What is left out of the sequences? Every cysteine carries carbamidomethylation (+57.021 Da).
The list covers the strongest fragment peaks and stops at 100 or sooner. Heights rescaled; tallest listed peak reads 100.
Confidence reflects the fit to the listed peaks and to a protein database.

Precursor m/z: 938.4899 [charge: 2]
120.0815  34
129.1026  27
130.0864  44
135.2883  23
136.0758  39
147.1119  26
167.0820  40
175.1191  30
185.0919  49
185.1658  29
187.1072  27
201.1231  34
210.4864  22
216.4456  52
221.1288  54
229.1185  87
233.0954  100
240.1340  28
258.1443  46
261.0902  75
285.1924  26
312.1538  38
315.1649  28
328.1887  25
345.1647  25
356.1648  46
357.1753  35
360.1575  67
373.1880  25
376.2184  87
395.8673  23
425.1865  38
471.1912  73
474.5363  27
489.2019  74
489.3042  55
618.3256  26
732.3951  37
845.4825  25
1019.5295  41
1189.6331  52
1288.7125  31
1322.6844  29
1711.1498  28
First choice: EMLDVVGISSLNELTQK (confident, 99%)
PTMs: none
Formula: C80H138N20O29S
Calculated monoisotopic mass: 1874.9659 Da
Share of listed intensity explained: 61%
Backbone bonds with an ion: 10 of 16
From protein: Glycine dehydrogenase (decarboxylating) (gcvP, B4F0N7)
Location: 28-44
Measured neutral mass: 1874.965 Da
Residues whose order the peaks leave open: E1-M2, L3-D4, G7-I8, N12-E13, T15-Q16
Peak assignments: {"129.10": "y1-H2O", "130.09": "y1-NH3", "147.11": "y1", "201.12": "IS internal", "229.12": "LD internal", "233.10": "a2", "258.14": "y2-NH3", "261.09": "b2", "315.16": "SLN internal", "328.19": "LDV internal", "356.16": "b3-H2O", "357.18": "LNE internal", "360.16": "MLD internal", "376.22": "y3", "471.19": "b4-H2O", "489.20": "b4", "489.30": "y4", "732.40": "y6", "845.48": "y7", "1019.53": "y9", "1189.63": "y11", "1288.71": "y12"}

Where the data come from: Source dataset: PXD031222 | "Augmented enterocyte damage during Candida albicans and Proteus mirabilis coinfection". The study covers Candida albicans and Proteus mirabilis HI4320. Sample conditions: strain: HI4320; medium: KBM cell culture medium; treatment: none (unconditioned medium); time: 5 h. Digestion enzyme: trypsin. The instrument was Q Exactive HF.